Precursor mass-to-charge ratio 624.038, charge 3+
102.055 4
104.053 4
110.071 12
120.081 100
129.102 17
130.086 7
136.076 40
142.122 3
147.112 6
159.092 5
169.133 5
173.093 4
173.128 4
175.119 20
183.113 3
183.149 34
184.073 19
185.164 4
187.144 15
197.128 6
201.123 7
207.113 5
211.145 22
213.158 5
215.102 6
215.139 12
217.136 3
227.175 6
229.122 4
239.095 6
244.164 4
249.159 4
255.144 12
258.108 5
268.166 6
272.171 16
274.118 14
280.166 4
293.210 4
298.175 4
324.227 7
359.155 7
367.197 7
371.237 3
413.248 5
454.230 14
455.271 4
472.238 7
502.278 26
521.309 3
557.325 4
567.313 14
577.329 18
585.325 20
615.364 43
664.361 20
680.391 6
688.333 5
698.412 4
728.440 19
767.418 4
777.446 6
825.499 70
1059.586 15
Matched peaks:
mz,ion
175.119,y1 +R
272.171,y2 +P
371.237,y3 +V
502.278,y4 +M
615.364,y5 +L
728.440,y6 +L
825.499,y7 +P
413.248,y7^2
1059.586,y9 +SF
215.139,b2 +LT
472.238,b5 +AAD
585.325,b6 +I
698.412,b7 +L
255.144,y2-NH3
521.309,y9-H2O^2
197.128,b2-H2O
268.166,b3-H2O
454.230,b5-H2O
567.313,b6-H2O
680.391,b7-H2O
187.144,a2
557.325,a6
173.093,int TA
173.128,int IS-CO
183.113,int IS-H2O
183.149,int PL-CO
201.123,int IS
211.145,int PL
227.175,int IL
258.108,int AAD
324.227,int PLL
359.155,int TAAD
455.271,int PLLM
104.053,M immonium
120.081,F immonium
Putative peptide: LTAADILISFPLLMVPR
Chance of being right: 99%
Calculated mass: 1869.0798 Da | Explained intensity: 69% | Cleavages seen: 12 of 16 | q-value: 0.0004 | Observed mass: 1869.092 Da

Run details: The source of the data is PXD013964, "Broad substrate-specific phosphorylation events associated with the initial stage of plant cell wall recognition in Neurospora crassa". Taxonomy: Neurospora crassa. Recorded for this sample: strain: FGSC 2489; genotype: wild type; medium: Vogel's salts, pre-grown on 2% sucrose; treatment: glucomannodextrins; dose: 2 mM; time: 2 minute. Protease: trypsin. What were the spectra measured on? Q Exactive.